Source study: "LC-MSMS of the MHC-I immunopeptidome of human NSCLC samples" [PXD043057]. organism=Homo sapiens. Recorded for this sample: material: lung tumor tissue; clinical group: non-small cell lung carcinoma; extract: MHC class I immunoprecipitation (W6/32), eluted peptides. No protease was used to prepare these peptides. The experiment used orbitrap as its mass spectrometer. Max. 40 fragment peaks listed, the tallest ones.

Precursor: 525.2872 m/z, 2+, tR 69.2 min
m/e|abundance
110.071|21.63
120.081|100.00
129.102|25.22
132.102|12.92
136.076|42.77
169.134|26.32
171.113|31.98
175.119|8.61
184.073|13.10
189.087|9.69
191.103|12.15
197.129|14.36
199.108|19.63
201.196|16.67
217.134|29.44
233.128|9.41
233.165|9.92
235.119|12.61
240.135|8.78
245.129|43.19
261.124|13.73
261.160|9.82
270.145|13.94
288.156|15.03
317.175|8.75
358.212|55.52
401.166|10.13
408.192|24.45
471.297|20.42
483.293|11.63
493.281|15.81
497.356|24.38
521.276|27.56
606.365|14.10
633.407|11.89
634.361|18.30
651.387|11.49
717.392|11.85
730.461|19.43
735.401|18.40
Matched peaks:
  191.103 y2
  288.156 y3
  261.124 b2
  408.192 b3
  521.276 b4
  634.361 b5
  270.145 y3-H2O
  233.128 a2
  493.281 a4
  606.365 a5
  358.212 int PFL
  471.297 int PFLL
  120.081 immonium F
  136.076 immonium Y
Proposed peptide: YPFLLQPTA
ID confidence: 99%
Alternatives: none found
Modifications: none | Elemental formula: C52H76N10O13 | Theoretical neutral mass: 1048.5593 Da | Intensity explained: 46% | Backbone bonds with an ion: 6 of 8 | Source protein: Trinucleotide repeat-containing gene 18 protein (TNRC18, O15417) | Protein positions: 1095-1103 | Measured neutral mass: 1048.560 Da | Residues the ladder does not order: Y1-P2, T8-A9